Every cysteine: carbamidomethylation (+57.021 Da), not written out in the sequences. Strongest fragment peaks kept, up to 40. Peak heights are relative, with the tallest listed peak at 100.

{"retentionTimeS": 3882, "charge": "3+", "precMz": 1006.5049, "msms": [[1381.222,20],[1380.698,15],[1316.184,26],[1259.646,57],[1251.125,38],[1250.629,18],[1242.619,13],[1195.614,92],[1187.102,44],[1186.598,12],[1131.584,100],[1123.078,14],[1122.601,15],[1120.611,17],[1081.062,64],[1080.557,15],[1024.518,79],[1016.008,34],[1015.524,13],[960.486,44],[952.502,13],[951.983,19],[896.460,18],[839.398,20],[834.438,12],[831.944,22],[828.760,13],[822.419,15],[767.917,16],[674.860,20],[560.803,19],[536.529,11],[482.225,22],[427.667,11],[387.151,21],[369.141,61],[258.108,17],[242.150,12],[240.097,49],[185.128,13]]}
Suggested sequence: EQELQQTLQQEQSVLDQLR(+10)GEAEAAR(+10) 99%
Formula: C111[13C]12H205N31[15N]8O48 | Calculated mass: 3016.4965 Da | Error: -1.2 ppm | Matched intensity: 88% | Bond coverage: 14 of 25 | Organism: Homo sapiens | Measured neutral mass: 3016.493 Da | Stretches of unproven order: E1-Q2, S13-V14, L15-D16, Q17-A25
Marked peaks: y1 (185.128), b2-H2O (240.097), int. LQ (242.150), b2 (258.108), b3-H2O (369.141), b3 (387.151), b4-H2O (482.225), y10++ (560.803), y12++ (674.860), y14++ (767.917), y15++ (831.944), b7-H2O (839.398), y16++ (896.460), y17-NH3++ (951.983), y17++ (960.486), y18-H2O++ (1015.524), y18-NH3++ (1016.008), y18++ (1024.518), y19++ (1081.062), y10 (1120.611), y20-NH3++ (1123.078), y20++ (1131.584), y21-H2O++ (1186.598), y21-NH3++ (1187.102), y21++ (1195.614), y22-H2O++ (1250.629), y22-NH3++ (1251.125), y22++ (1259.646), y23++ (1316.184), y24++ (1380.698)

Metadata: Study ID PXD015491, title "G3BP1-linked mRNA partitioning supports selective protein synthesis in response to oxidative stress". This one is from Homo sapiens. Conditions of this sample: strain: PC-3; material: cells; extract: streptavidin pull-down of APEX-biotinylated proteins; silac mix: light empty-vector APEX control and heavy APEX-G3BP1. Digestion of the proteins employed trypsin. The instrument was Orbitrap Fusion Lumos, and the fragmentation method was HCD.